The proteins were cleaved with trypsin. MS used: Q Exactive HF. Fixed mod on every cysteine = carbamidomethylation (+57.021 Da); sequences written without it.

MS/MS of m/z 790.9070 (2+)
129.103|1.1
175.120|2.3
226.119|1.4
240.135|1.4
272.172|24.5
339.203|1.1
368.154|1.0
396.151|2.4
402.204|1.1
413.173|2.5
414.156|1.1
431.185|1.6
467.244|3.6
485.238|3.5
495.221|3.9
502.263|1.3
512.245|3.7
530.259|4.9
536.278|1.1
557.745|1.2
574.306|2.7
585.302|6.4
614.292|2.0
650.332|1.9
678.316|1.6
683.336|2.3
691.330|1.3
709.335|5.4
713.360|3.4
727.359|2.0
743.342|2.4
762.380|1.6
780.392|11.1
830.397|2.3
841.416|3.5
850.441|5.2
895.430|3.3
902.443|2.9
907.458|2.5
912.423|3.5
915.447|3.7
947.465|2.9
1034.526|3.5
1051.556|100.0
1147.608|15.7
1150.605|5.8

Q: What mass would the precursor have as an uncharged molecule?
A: It comes to 1579.799 Da, via (m/z − 1.00728) × 2.

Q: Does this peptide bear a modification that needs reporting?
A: No modifications to list.

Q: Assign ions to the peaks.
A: 175.120 y(1) +R, 272.172 y(2) +P, 585.302 y(5) +PTD, 713.360 y(6) +Q, 841.416 y(7) +Q, 1051.556 y(9) +PL, 431.185 b(5), 530.259 b(6) +V, 1034.526 y(9)-17, 512.245 b(6)-18, 850.441 b(9)-18, 502.263 a(6), 226.119 int QP, 339.203 int PLQ

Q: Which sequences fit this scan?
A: AGTSNVPLQQPTDPR 99%

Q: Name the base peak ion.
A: For m/z 1051.556, the assignment is y(9): the last 9 residues (PLQQPTDPR), charge 1+.

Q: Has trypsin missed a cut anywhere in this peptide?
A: Missed sites: 0.

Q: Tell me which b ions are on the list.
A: b5 and b6.

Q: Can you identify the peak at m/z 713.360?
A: The peak at m/z 713.360 is assigned to y(6), which represents the last 6 residues (QPTDPR), charge 1+.